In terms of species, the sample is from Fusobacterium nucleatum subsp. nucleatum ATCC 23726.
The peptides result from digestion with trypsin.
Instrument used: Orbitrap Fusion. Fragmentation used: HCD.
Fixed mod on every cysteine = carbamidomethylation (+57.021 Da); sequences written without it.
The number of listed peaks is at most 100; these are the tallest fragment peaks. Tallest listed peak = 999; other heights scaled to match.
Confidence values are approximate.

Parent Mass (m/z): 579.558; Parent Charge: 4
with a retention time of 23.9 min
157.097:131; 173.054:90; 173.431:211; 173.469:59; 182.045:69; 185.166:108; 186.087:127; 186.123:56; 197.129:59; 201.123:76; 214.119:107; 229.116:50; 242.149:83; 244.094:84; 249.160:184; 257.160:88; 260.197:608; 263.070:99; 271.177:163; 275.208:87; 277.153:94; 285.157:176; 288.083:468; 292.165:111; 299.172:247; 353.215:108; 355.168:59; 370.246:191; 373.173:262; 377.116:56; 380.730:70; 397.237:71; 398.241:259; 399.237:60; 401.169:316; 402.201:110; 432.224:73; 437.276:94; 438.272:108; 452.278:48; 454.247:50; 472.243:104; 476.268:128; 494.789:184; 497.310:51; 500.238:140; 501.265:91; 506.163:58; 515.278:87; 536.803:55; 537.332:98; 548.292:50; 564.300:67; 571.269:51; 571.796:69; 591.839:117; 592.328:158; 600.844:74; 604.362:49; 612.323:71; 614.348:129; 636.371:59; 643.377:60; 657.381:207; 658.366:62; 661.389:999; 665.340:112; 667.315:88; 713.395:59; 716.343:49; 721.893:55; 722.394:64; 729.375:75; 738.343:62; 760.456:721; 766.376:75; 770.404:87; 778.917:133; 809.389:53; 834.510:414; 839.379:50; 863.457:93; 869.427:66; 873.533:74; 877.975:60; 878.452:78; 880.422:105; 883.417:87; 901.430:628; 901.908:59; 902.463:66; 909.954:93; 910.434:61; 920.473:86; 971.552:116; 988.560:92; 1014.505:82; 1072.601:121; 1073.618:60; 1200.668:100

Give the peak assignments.
275.21 y(2) +KK; 438.27 y(3) +Y; 537.33 y(4) +V; 834.51 y(7) +PTV; 971.55 y(8) +H; 1072.60 y(9) +T; 536.80 y(9)(2+); 1200.67 y(10) +Q; 600.84 y(10)(2+); 657.38 y(11)(2+) +I; 721.89 y(12)(2+) +E; 778.92 y(13)(2+) +N; 909.95 y(15)(2+) +DM[Oxidation]; 157.10 b(2) +VG; 214.12 b(3) +G; 285.16 b(4) +A; 398.24 b(5) +L; 497.31 b(6) +V; 612.32 b(7) +D; 591.84 y(10)-H2O(2+); 592.33 y(10)-NH3(2+); 713.40 y(12)-NH3(2+); 770.40 y(13)-NH3(2+); 901.43 y(15)-NH3(2+); 186.12 a(3); 257.16 a(4); 370.25 a(5); 186.09 GGA internal; 242.15 GAL internal; 299.17 GGAL internal; 472.24 EIQT internal; 722.39 y(12)(2+)+i

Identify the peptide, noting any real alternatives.
VGGALVDM[Oxidation]NEIQTHPTVVYKK (0.99)

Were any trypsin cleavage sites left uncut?
1: after K20.

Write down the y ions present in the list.
y2, y3, y4, y7, y8, y9, y10, y11, y12, y13 and y15.

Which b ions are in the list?
b2, b3, b4, b5, b6 and b7.

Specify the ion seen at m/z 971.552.
That's y(8) at m/z 971.552, in other words the last 8 residues (HPTVVYKK), charge 1+.